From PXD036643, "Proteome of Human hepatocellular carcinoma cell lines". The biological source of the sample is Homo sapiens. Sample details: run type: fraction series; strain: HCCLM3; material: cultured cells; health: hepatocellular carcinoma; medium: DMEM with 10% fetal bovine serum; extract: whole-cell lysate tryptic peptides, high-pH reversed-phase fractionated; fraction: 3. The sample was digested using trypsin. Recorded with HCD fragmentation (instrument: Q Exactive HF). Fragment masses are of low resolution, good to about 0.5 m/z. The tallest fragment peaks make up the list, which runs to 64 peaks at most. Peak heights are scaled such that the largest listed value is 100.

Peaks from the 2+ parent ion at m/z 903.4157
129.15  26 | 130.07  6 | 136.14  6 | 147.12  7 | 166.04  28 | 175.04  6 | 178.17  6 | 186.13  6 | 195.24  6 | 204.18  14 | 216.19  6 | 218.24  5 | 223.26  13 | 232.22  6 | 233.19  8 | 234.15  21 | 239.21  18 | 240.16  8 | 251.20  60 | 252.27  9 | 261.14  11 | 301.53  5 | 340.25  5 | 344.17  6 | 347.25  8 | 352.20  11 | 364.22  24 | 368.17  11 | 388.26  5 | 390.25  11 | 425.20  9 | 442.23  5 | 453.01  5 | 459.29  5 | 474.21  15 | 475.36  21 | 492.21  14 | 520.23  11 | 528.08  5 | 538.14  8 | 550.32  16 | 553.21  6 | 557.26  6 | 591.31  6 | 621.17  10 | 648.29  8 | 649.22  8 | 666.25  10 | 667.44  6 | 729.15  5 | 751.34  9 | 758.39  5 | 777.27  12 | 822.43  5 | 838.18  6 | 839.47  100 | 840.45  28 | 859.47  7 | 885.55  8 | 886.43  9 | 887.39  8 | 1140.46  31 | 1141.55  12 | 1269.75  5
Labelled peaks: y1 +K at 147.12 | y2 +G at 204.18 | y3 +C(cam) at 364.22 | y4 +Q at 492.21 | y5 +V at 591.31 | y6 +C(cam) at 751.34 | y9 +PYE at 1140.46 | b2 +IH at 251.20 | b3 +T at 352.20 | b5 +GE at 538.14 | b6 +K at 666.25 | y1-H2O at 129.15 | y2-H2O at 186.13 | y3-NH3 at 347.25 | y4-H2O at 474.21 | b2-H2O at 233.19 | b2-NH3 at 234.15 | b5-H2O at 520.23 | b6-H2O at 648.29 | a2 at 223.26 | imm. Y at 136.14 | y9 M+1 at 1141.55
Best hit: IHTGEKPYEC(cam)VQC(cam)GK
Est. probability: 0.99
Close rivals: nothing close
Modifications: carbamidomethylation on C10 and carbamidomethylation on C13 | Error: -3.8 ppm | Intensity explained: 42% | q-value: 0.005 | Protein match: Zinc finger protein 24 (ZNF24, P17028) | Protein positions: 328-342 | Precursor neutral mass: 1804.817 Da | Residues the ladder does not order: I1-H2, G4-E5, P7-E9